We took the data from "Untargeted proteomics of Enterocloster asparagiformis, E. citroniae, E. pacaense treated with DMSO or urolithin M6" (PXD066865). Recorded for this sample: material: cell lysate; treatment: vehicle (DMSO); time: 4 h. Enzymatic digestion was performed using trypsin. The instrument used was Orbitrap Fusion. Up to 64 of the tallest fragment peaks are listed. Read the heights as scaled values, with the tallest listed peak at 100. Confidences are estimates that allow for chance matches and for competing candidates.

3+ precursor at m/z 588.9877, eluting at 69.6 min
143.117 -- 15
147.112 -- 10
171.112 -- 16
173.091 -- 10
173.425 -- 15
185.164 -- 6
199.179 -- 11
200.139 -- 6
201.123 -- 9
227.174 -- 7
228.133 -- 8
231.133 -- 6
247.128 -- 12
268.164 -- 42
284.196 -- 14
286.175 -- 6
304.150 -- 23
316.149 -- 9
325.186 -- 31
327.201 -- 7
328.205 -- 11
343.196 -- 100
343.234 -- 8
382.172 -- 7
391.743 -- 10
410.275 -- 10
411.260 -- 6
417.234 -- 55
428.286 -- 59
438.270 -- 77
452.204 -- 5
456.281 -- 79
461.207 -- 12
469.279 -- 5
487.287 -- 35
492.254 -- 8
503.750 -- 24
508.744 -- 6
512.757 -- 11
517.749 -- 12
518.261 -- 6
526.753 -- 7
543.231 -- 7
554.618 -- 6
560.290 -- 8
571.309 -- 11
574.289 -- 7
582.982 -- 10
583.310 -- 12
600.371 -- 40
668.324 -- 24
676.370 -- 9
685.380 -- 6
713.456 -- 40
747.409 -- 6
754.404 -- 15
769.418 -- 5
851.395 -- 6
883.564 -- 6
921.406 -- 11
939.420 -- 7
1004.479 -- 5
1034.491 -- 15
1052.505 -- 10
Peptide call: EVKDHGDTGILLGSPVK
Confidence: fairly confident, 90%
Intensity explained: 35% | Cleavages seen: 7 of 16 | Neutral mass: 1763.941 Da | Order not fixed by the main ion series: E1-T8, G13-S14, P15-V16
Annotation: 147.112: y1, 343.234: y3, 487.287: y5, 600.371: y6, 713.456: y7, 883.564: y9, 939.420: b9, 1052.505: b10, 526.753: b10++, 469.279: y5-H2O, 382.172: b7-H2O++, 921.406: b9-H2O, 461.207: b9-H2O++, 1034.491: b10-H2O, 517.749: b10-H2O++, 574.289: b11-H2O++, 201.123: a2, 582.982: parent-H2O+++, 583.310: parent-NH3+++, 284.196: internal-GIL, 343.196: internal-VKD